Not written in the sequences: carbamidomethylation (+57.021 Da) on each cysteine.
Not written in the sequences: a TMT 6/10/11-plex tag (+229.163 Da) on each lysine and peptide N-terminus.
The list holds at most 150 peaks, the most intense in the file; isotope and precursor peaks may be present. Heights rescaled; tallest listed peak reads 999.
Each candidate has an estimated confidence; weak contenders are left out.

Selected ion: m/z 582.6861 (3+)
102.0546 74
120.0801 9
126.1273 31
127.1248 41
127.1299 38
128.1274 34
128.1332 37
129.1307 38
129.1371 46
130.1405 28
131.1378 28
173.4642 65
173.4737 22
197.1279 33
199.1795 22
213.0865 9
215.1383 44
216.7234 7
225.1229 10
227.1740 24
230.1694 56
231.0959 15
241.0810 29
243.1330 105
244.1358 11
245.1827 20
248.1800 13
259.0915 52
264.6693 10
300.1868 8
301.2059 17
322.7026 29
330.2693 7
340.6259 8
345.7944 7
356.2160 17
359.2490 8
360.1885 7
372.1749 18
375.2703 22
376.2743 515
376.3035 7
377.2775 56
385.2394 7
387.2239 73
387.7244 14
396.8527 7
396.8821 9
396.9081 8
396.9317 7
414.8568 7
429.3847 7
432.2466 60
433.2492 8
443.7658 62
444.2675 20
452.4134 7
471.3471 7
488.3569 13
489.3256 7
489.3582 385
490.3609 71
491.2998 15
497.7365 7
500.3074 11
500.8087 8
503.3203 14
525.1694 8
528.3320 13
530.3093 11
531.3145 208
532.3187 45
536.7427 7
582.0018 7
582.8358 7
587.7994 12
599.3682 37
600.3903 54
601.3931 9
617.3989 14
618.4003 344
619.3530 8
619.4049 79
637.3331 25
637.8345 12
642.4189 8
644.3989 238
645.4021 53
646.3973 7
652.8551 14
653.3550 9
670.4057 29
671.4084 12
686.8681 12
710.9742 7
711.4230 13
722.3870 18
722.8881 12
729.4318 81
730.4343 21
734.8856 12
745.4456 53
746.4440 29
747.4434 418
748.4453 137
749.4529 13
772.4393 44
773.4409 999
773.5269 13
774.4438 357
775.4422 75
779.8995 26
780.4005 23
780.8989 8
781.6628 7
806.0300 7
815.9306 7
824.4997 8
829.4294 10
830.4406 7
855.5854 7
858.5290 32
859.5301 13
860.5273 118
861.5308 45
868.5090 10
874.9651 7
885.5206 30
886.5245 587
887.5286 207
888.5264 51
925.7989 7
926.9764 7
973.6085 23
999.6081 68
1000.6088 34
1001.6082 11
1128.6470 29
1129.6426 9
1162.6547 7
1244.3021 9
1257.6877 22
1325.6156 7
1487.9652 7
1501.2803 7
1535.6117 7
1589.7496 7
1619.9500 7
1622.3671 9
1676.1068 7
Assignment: AMVLELLEELK
ID confidence: confident
Theoretical neutral mass: 1745.0414 Da
Explained intensity: 85%
Cleavages seen: 10 of 10
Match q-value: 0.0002
Protein: Importin N-terminal domain-containing protein (CTHT_0048410, G0SB02)
Protein's organism: Chaetomium thermophilum
Observed mass: 1745.036 Da
Matched peaks: 773.4409 [b5]; 886.5245 [b6]; 376.2743 [y1]; 747.4434 [y4]; 489.3582 [y2]; 774.4438 [b5 iso1]; 618.4003 [y3]; 644.3989 [b4]; 531.3145 [b3]; 887.5286 [b6 iso1]; 748.4453 [y4 iso1]; 860.5273 [y5]; 243.1330 [internal LE]; 729.4318 [y4-H2O]; 619.4049 [y3 iso1]; 775.4422 [b5 iso2]; 102.0546 [Imm-E]; 490.3609 [y2 iso1]; 999.6081 [b7]; 432.2466 [b2]; 377.2775 [y1 iso1]; 230.1694 [whole tag]; 600.3903 [y3-H2O]; 645.4021 [b4 iso1]; 745.4456 [a5]; 259.0915 [internal EE]; 888.5264 [b6 iso2]; 129.1371 [tag reporter]; 861.5308 [y5 iso1]; 532.3187 [b3 iso1]; 215.1383 [internal LE-CO]; 127.1248 [tag reporter]; 127.1299 [tag reporter]; 129.1307 [tag reporter]; 599.3682 [y8-H2O²⁺]; 128.1332 [tag reporter]; 1000.6088 [b7 iso1]; 128.1274 [tag reporter]; 858.5290 [a6]; 126.1273 [tag reporter]; 746.4440 [a5 iso1]; 1128.6470 [b8]; 241.0810 [internal EE-H2O]; 131.1378 [tag reporter]; 130.1405 [tag reporter]; 227.1740 [internal LL]; 973.6085 [y6]; 1257.6877 [b9]; 199.1795 [internal LL-CO]; 730.4343 [y4-H2O iso1]; 245.1827 [y2²⁺]; 372.1749 [internal LEE]; 356.2160 [internal LEL]; 301.2059 [b1]; 231.0959 [internal EE-CO]; 503.3203 [a3]; 749.4529 [y4 iso2]; 859.5301 [a6 iso1]; 1001.6082 [b7 iso2]; 244.1358 [internal LE iso1]; 225.1229 [internal LE-H2O]; 868.5090 [b6-H2O]; 1129.6426 [b8 iso1]; 601.3931 [y3-H2O iso1]; 359.2490 [y1-NH3]; 433.2492 [b2 iso1]; 471.3471 [y2-H2O]

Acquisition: Sample from Thermochaetoides thermophila. Conditions of this sample: strain: CGMCC 3.17990; material: mycelium; medium: CCM medium; time: 3 days growth; temperature: 30, 50 and 55 °C mixed in one TMT set; fraction: 10. Peptides were produced with trypsin as the protease. MS/MS on Q Exactive Plus, fragmentation by HCD.